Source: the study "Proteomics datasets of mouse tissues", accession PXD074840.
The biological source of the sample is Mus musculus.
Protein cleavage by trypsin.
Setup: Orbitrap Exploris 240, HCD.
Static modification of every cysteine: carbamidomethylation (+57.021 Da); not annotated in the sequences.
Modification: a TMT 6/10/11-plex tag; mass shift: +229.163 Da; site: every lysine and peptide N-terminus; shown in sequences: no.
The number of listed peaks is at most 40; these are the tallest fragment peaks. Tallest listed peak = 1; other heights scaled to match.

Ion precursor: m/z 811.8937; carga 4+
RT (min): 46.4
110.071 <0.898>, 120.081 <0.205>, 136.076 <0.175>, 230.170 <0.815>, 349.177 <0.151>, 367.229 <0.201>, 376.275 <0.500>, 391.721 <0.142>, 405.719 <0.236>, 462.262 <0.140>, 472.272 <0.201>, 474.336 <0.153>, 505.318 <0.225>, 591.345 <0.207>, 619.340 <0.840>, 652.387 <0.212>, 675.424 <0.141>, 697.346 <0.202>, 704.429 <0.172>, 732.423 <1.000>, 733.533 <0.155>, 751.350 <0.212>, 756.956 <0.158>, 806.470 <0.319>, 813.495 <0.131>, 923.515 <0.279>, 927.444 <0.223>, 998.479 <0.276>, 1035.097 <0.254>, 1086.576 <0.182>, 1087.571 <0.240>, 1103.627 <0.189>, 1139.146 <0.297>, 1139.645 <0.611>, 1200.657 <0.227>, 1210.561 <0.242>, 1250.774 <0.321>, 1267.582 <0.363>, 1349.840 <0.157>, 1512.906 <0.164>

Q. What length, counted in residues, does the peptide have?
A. Residue count: 27.

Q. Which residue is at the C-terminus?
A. Residue: lysine (K).

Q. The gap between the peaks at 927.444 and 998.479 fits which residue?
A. Between the peaks lies a gap of 71.035, matching alanine (A), for which the residue mass is 71.037.

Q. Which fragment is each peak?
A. 732.42 = b5, 110.07 = imm. H, 619.34 = b4, 230.17 = cleaved tag, 376.28 = y1, 1267.58 = y9, 998.48 = y6, 1210.56 = y8, 1087.57 = b10, 1200.66 = b11, 505.32 = y2, 927.44 = y5, 751.35 = y11++, 652.39 = y3, 591.35 = a4, 120.08 = imm. F, 472.27 = b3, 704.43 = a5

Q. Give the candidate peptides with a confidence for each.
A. QGGFLPGGGSLHSAM(ox)TPHGPDADCFEK [almost certain]

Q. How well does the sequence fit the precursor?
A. Theoretical m/z 811.8944; mass error -0.8 ppm.

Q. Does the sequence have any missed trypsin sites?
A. The peptide contains none.

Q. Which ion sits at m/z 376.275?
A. The annotation at m/z 376.275 is y1, which stands for the last residue (K), charge 1+.